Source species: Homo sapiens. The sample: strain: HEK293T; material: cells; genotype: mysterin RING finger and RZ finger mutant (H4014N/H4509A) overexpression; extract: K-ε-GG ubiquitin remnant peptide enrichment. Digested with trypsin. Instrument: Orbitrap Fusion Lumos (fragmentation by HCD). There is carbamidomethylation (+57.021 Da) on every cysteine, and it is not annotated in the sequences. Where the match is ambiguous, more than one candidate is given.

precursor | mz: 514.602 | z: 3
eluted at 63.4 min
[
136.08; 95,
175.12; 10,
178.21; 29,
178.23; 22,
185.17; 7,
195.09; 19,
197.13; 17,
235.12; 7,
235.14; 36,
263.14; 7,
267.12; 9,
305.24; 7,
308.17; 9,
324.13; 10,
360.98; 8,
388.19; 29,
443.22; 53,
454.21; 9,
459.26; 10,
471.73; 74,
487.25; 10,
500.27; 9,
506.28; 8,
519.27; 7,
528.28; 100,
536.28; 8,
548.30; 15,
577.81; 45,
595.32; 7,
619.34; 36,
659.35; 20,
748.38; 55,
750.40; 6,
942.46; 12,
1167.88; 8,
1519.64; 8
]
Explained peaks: 136.08 [imm Y] | 175.12 [y1] | 195.09 [int GH] | 197.13 [a2] | 235.14 [int YV-CO] | 263.14 [int YV] | 308.17 [int LGH] | 324.13 [int GHE] | 388.19 [b3] | 443.22 [y6(2+)] | 459.26 [a4] | 471.73 [y7(2+)] | 487.25 [b4] | 519.27 [y8-H2O(2+)] | 528.28 [y8(2+)] | 548.30 [y3] | 577.81 [y9(2+)] | 619.34 [y4] | 659.35 [y10(2+)] | 748.38 [y5] | 942.46 [y7]
Potential peptides:
1. [Gln->pyro-Glu]-QLYVLGHEAMK[GG]R, confident
Formula: C68H108N20O19S | Theoretical neutral mass: 1540.7820 Da | Bonds covered: 9 of 11 | Source protein: Ubiquitin-like modifier-activating enzyme 1 (UBA1, P22314) | Residues: 58-69 | Measured neutral mass: 1540.784 Da